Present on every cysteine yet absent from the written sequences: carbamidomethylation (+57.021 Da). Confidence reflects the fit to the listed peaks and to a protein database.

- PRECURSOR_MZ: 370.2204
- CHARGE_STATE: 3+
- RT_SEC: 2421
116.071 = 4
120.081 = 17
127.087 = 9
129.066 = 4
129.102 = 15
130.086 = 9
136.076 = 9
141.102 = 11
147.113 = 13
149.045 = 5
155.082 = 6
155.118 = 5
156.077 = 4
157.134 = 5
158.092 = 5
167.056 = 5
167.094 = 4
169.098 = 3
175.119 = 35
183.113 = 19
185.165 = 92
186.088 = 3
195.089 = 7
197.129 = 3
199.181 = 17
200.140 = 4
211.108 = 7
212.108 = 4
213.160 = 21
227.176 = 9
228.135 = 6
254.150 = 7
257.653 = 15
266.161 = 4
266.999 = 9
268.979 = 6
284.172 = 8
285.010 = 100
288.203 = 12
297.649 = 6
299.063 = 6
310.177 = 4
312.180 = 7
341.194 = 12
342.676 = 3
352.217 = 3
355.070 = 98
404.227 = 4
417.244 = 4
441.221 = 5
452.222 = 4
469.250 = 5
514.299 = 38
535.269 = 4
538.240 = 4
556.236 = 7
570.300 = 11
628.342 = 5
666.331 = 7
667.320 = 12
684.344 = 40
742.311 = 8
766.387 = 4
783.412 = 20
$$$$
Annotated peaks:
- a2, 185.165
- y6, 684.344
- b2, 213.160
- y7, 783.412
- y1-H2O, 129.102
- y1, 147.113
- y6-NH3, 667.320
- y3, 341.194
- y5, 570.300
- y1-NH3, 130.086
- y2, 284.172
- y6-H2O, 666.331
- y4, 469.250
- y4-NH3, 452.222
- y2-H2O, 266.161
- y7-NH3, 766.387
- y6++, 342.676
Possible identities:
1. VILVNTQGHK 99%
Modified residues: none; Precursor error: -0.6 ppm; Matched intensity: 33%; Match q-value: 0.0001; Order not fixed by the main ion series: V1-I2

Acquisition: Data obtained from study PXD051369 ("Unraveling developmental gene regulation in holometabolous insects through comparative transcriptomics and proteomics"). The origin of the sample is Bombyx mori. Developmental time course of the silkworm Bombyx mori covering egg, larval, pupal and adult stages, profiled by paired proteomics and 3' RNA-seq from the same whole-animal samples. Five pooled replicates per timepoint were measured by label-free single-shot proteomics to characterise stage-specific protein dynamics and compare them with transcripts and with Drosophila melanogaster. Sample details: material: whole animal; time: egg, freshly laid (white); stage: egg. The protein sample was treated with trypsin for digestion. Instrument: Orbitrap Exploris 480, HCD.